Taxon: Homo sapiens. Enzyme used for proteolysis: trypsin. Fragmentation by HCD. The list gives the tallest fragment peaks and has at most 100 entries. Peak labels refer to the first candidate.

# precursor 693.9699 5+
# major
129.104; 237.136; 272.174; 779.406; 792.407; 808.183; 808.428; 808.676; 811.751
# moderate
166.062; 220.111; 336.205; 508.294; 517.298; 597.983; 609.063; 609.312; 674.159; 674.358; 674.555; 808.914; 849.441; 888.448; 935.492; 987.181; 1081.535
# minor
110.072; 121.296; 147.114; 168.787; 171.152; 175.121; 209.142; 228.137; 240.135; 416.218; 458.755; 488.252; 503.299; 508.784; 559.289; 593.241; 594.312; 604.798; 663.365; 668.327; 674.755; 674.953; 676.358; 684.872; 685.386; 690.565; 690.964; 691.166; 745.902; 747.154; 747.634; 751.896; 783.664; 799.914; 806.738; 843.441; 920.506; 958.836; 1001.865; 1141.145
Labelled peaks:
811.751  y24^3
272.174  y2
237.136  b2
792.407  b7
779.406  y23^3
674.159  y32^5
674.555  y32^5 iso2
517.298  b9^2
597.983  y17^3
849.441  y25^3
674.358  y32^5 iso1
336.205  b3
508.294  b9-H2O^2
920.506  b8
488.252  y4
175.121  y1
559.289  y5
674.755  y32^5 iso3
110.072  imm H
663.365  b6
209.142  a2
690.565  p-NH3^5
508.784  b9-NH3^2
958.836  y28^3
228.137  VQ internal
ID: VHVQQAEKLPGATVSETRLRGSSMASSVASEPR (highly likely, 90%)
Modified residues: none; Calculated monoisotopic mass: 3464.7794 Da; Intensity explained: 53%; Cleavages seen: 14 of 32; From protein: Tectonin beta-propeller repeat-containing protein 2 (TECPR2, O15040); Protein's organism: Homo sapiens; Order not shown by the fragments: G11-E16, T17-V28, S30-E31